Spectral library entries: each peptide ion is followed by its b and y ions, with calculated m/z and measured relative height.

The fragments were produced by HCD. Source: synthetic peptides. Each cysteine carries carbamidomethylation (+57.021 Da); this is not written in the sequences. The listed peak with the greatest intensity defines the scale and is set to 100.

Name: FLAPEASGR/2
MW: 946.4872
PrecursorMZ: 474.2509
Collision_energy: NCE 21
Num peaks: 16
175.119 1 y1
232.140 1 y2
261.160 73 b2
308.656 53 y6(2+)
319.172 1 y3
332.197 40 b3
344.175 49 y7(2+)
390.210 3 y4
400.717 1 y8(2+)
519.252 4 y5
558.292 1 b5
616.305 100 y6
629.329 1 b6
687.342 70 y7
716.361 1 b7
800.426 4 y8

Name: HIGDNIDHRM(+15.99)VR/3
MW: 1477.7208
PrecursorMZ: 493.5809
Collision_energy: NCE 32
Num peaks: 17
175.119 13 y1
212.103 2 b4(2+)
251.150 41 b2
274.187 2 y2
308.172 2 b3
357.695 100 y5(2+)
421.223 2 y3
423.199 6 b4
528.772 14 y8(2+)
529.760 2 b9(2+)
537.242 3 b5
586.285 2 y9(2+)
614.796 63 y10(2+)
650.326 2 b6
671.338 34 y11(2+)
714.383 1 y5
765.353 29 b7

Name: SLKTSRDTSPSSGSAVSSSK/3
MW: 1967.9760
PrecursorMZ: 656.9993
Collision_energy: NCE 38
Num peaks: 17
147.113 41 y1
201.123 29 b2
234.145 61 y2
321.177 42 y3
408.209 95 y4
497.246 30 y11(2+)
507.277 45 y5
578.314 31 y6
665.346 22 y7
722.368 51 y8
770.366 60 y16(2+)
809.400 65 y9
820.890 100 y17(2+)
884.937 80 y18(2+)
896.432 68 y10
976.506 38 b9
993.485 42 y11

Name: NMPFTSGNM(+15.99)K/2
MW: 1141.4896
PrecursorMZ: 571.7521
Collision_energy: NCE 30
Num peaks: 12
147.113 7 y1
246.091 14 b2
294.148 3 y2
343.143 3 b3
400.684 1 y7(2+)
449.210 83 y8(2+)
465.213 7 y4
514.731 3 y9(2+)
552.245 15 y5
653.292 44 y6
800.361 25 y7
897.413 100 y8

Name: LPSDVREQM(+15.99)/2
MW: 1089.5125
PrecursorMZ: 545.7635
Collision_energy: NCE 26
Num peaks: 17
166.053 9 y1
211.144 6 b2
294.112 1 y2
298.176 1 b3
413.203 2 b4
440.695 2 y7(2+)
463.241 2 b8(2+)
489.221 100 y8(2+)
512.271 1 b5
579.255 3 y4
668.373 1 b6
678.324 5 y5
793.351 5 y6
797.415 1 b7
880.383 26 y7
925.474 4 b8
977.436 11 y8

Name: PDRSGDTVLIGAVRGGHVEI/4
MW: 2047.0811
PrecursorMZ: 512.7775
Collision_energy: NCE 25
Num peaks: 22
132.102 37 y1
261.145 7 y2
314.638 18 b6(2+)
365.162 26 b7(2+)
369.880 5 y11(3+)
407.575 9 y12(3+)
414.696 26 b8(2+)
471.238 20 b9(2+)
497.775 70 y10(2+)
554.317 90 y11(2+)
563.632 31 b17(3+)
596.655 5 b18(3+)
610.859 100 y12(2+)
639.669 7 b19(3+)
651.017 9 y19(3+)
660.393 11 y13(2+)
729.316 32 b7
776.416 8 b16(2+)
828.385 31 b8
840.457 8 y17(2+)
844.945 8 b17(2+)
941.469 11 b9

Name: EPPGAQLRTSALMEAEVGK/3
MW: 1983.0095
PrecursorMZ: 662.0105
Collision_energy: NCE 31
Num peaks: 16
147.113 23 y1
204.134 32 y2
227.103 10 b2
303.203 25 y3
432.245 4 y4
503.282 16 y5
632.325 20 y6
646.337 7 y12(2+)
702.879 10 y13(2+)
763.365 26 y7
766.909 22 y14(2+)
802.427 8 y15(2+)
830.938 36 y16(2+)
876.450 12 y8
879.464 100 y17(2+)
947.487 4 y9

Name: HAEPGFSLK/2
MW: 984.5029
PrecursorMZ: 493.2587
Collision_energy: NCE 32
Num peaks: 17
147.113 56 y1
209.103 100 b2
260.197 22 y2
324.689 1 y6(2+)
338.146 47 b3
347.229 22 y3
363.664 8 b7(2+)
435.199 1 b4
492.220 19 b5
494.297 5 y4
551.319 7 y5
639.289 24 b6
648.372 95 y6
726.321 35 b7
777.414 34 y7
839.405 11 b8
848.451 58 y8

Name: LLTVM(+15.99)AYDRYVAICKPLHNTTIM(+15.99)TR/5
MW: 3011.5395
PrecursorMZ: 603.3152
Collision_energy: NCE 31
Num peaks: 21
175.119 12 y1
212.105 8 y3(2+)
227.175 48 b2
423.202 10 y3
495.245 11 y8(2+)
536.286 8 y4
600.314 39 y10(2+)
637.334 23 y5
664.361 10 y11(2+)
738.381 23 y6
744.377 18 y12(2+)
790.068 20 y19(3+)
792.745 12 b20(3+)
800.919 12 y13(2+)
808.427 12 b7
813.747 46 y20(3+)
836.437 32 y14(2+)
852.424 22 y7
862.759 100 y21(3+)
895.782 18 y22(3+)
929.464 11 y23(3+)

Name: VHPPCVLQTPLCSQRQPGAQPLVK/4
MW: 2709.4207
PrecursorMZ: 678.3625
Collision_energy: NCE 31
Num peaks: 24
147.113 13 y1
237.135 35 b2
246.181 8 y2
345.673 7 b6(2+)
402.215 9 b7(2+)
456.318 20 y4
466.245 7 b8(2+)
516.768 7 b9(2+)
560.307 32 y15(3+)
591.271 13 b5
593.989 8 y16(3+)
654.873 4 y12(2+)
690.339 38 b6
734.888 26 y13(2+)
745.368 4 b13(2+)
791.430 15 y14(2+)
803.423 20 b7
809.488 6 y8
825.438 12 y22(3+)
839.956 100 y15(2+)
890.480 27 y16(2+)
931.482 15 b8
954.510 16 y17(2+)
1032.530 8 b9

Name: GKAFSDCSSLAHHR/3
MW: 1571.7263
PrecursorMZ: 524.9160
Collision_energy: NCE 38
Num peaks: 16
175.119 100 y1
186.124 72 b2
225.122 21 y3(2+)
257.161 28 b3
312.178 75 y2
449.237 59 y3
484.230 15 y8(2+)
520.274 73 y4
541.743 21 y9(2+)
585.259 53 y10(2+)
633.358 40 y5
694.312 35 y12(2+)
720.390 45 y6
807.422 34 y7
967.453 25 y8
1169.512 36 y10